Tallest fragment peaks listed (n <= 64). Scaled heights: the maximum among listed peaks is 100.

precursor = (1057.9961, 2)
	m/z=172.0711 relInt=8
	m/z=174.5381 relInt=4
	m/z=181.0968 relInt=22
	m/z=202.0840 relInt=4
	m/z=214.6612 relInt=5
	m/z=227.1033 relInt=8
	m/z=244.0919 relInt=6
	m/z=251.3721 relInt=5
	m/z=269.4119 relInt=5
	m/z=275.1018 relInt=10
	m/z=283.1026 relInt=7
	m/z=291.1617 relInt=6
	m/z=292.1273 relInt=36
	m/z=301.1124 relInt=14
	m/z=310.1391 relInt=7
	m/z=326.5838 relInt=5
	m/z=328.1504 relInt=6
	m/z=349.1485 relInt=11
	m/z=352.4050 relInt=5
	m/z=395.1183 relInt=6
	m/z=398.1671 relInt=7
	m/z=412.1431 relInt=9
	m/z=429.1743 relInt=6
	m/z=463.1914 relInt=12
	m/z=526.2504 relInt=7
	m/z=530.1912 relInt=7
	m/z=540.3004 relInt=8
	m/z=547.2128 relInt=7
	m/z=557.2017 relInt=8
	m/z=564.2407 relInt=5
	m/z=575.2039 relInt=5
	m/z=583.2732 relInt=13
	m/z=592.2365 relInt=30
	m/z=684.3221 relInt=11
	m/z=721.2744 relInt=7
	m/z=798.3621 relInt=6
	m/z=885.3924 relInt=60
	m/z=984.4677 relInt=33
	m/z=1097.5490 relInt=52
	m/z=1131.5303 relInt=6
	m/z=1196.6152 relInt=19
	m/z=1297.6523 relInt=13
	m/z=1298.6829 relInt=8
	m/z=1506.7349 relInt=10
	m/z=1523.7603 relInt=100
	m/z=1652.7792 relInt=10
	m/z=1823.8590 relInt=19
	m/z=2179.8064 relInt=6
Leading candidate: YQGNEPETVLVSNTGSYEK, 0.99
Modifications: none | Chemical formula: C91H139N23O35 | Intensity explained: 83% | Cleavages seen: 13 of 18 | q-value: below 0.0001 | Residues the ladder does not order: Y1-Q2, P6-E7, S16-K19
Assigned peaks:
526.2504  y4
583.2732  y5 +G
684.3221  y6 +T
798.3621  y7 +N
885.3924  y8 +S
984.4677  y9 +V
1097.5490  y10 +L
1196.6152  y11 +V
1297.6523  y12 +T
1523.7603  y14 +PE
1652.7792  y15 +E
1823.8590  y17 +GN
292.1273  b2 +YQ
349.1485  b3 +G
463.1914  b4 +N
592.2365  b5 +E
1131.5303  b10
1506.7349  y14-NH3
275.1018  b2-NH3
575.2039  b5-NH3
564.2407  a5
172.0711  internal GN
202.0840  internal SN
227.1033  internal EP
244.0919  internal NE
283.1026  internal GNE-H2O
301.1124  internal GNE
310.1391  internal PET-H2O
328.1504  internal PET
398.1671  internal GNEP
429.1743  internal QGNE
540.3004  internal PETVL

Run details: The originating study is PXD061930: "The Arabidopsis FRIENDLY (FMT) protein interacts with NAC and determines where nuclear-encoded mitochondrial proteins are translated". The sample comes from Arabidopsis thaliana. Sample conditions: material: seedlings; time: 8 days growth, 6 h biotin labelling; medium: liquid medium; extract: streptavidin-purified biotinylated proteins, on-bead trypsin digest. Protein cleavage by trypsin. Data were collected on Q Exactive Plus.